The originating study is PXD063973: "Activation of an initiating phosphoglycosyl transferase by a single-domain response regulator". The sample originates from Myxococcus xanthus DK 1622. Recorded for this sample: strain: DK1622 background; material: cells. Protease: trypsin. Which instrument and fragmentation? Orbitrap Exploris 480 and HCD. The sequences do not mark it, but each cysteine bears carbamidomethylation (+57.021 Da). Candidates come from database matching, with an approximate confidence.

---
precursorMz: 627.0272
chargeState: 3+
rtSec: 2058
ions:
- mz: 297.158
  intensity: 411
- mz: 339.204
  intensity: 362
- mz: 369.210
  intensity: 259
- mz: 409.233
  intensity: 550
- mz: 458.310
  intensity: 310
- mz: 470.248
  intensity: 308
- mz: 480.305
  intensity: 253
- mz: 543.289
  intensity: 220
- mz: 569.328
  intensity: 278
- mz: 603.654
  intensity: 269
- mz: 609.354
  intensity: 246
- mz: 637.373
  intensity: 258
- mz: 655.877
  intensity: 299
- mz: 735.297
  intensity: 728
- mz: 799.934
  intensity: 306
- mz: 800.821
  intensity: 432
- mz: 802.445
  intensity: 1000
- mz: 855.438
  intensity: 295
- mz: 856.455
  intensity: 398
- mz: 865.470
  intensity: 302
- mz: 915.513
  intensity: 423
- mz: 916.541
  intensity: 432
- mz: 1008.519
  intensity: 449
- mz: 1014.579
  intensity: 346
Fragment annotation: 458.310 is y4; 802.445 is y7; 915.513 is y8; 1014.579 is y9; 655.877 is y12++; 569.328 is b6; 865.470 is b9; 339.204 is int(LGAP)
Candidates, best first:
- VVELGAPAQVLSQELVAR (high, 90%)
PTMs: none; Precursor error: +1.2 ppm; Intensity explained: 36%; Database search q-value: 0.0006; Protein: Hemin import ATP-binding protein HmuV (hmuV, Q1DCP5); Residues: 221-238; Protein's organism: Myxococcus xanthus; Stretches of unproven order: V1-A6, P7-Q9, S12-E14, L15-R18